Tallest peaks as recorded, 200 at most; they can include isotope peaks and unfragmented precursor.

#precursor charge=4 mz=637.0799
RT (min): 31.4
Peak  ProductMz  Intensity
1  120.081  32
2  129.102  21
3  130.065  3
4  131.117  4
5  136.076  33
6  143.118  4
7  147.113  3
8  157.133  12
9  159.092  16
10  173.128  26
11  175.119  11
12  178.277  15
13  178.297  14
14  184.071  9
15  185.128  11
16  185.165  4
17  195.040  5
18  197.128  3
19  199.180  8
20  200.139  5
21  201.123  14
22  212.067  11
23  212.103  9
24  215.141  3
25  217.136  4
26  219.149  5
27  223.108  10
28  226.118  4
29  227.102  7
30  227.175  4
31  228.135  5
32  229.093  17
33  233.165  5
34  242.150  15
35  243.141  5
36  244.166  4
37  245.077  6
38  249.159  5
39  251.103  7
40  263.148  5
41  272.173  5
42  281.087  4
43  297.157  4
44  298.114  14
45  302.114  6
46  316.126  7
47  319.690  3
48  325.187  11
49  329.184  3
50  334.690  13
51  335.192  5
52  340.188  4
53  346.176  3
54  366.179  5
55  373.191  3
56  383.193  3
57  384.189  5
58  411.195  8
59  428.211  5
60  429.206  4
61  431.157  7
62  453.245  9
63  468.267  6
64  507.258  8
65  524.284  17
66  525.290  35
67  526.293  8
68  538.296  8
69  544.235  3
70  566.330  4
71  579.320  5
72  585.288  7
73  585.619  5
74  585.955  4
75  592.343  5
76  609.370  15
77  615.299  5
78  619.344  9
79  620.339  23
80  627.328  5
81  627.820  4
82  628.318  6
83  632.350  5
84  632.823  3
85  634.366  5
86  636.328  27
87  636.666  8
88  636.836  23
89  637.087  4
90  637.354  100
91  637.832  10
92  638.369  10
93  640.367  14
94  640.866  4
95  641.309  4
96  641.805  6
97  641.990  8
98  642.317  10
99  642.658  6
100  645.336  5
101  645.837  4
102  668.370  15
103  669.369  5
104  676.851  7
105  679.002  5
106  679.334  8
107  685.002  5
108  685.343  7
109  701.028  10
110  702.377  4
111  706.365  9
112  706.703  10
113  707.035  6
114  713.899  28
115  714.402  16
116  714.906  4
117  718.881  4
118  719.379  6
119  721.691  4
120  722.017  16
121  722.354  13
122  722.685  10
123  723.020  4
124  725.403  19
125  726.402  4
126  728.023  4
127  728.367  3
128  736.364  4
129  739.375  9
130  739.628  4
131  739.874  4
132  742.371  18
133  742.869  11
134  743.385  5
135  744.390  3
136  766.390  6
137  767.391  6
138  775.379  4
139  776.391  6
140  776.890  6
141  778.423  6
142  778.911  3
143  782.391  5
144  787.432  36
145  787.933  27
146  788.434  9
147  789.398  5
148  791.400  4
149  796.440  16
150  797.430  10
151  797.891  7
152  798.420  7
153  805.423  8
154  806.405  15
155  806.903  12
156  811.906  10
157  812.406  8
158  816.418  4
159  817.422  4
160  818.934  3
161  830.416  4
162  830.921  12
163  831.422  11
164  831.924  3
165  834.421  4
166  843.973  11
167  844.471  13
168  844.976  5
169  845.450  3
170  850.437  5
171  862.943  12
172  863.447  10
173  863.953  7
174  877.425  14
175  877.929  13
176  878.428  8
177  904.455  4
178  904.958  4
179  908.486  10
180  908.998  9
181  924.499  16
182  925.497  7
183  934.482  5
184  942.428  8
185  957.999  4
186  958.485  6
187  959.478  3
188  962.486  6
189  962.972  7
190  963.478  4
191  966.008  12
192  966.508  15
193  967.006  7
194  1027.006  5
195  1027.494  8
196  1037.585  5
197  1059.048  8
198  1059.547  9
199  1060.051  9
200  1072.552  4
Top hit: NNSIWDELFFNKIQASLGGHVR
Assignment confidence: 99%
Chemical formula: C115H173N33O33
Error: +1.2 ppm
Explained intensity: 30%
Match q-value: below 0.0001
Neutral mass: 2544.290 Da
Order not fixed by the main ion series: N11-K12, G19-V21
Fragment assignments: 787.432 (y14++); 525.290 (y5+); 120.081 (immonium F); 713.899 (y13++); 787.933 (y14++ isotope); 725.403 (y7+); 229.093 (b2+); 159.092 (immonium W); 714.402 (y13++ isotope); 924.499 (y9+); 796.440 (y8+); 966.508 (y17++ isotope); 298.114 (b3-H2O+); 640.367 (y12++); 844.471 (y15++ isotope); 966.008 (y17++); 212.067 (b2-NH3+); 175.119 (y1+); 843.973 (y15++); 706.703 (y18+++ isotope); 908.486 (y16++); 706.365 (y18+++); 1059.547 (y18++ isotope); 788.434 (y14++ 2nd isotope); 1060.051 (y18++ 2nd isotope); 411.195 (b4-H2O+); 1059.048 (y18++); 526.293 (y5+ isotope); 925.497 (y9+ isotope); 431.157 (int(WDE)); 967.006 (y17++ 2nd isotope); 316.126 (b3+); 778.423 (y8-H2O+); 707.035 (y18+++ 2nd isotope); 468.267 (y4+); 1037.585 (y10+); 263.148 (y5++); 844.976 (y15++ 2nd isotope); 228.135 (int(LGG)); 714.906 (y13++ 2nd isotope); 640.866 (y12++ isotope); 429.206 (b4+); 726.402 (y7+ isotope); 544.235 (int(IWDE)); 632.823 (precursor-NH3++++); 778.911 (y14-NH3++); 329.184 (int(ASLG)); 319.690 (y6++)

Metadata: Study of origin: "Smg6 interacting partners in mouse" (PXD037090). Organism: Mus musculus. Recorded for this sample: material: chromatoid body from testis; genotype: control (Smg6 floxed, Ngn3-Cre negative); extract: DDX4 immunoprecipitation (chromatoid body isolation). The protease used was trypsin. Setup: LTQ Orbitrap Elite, HCD.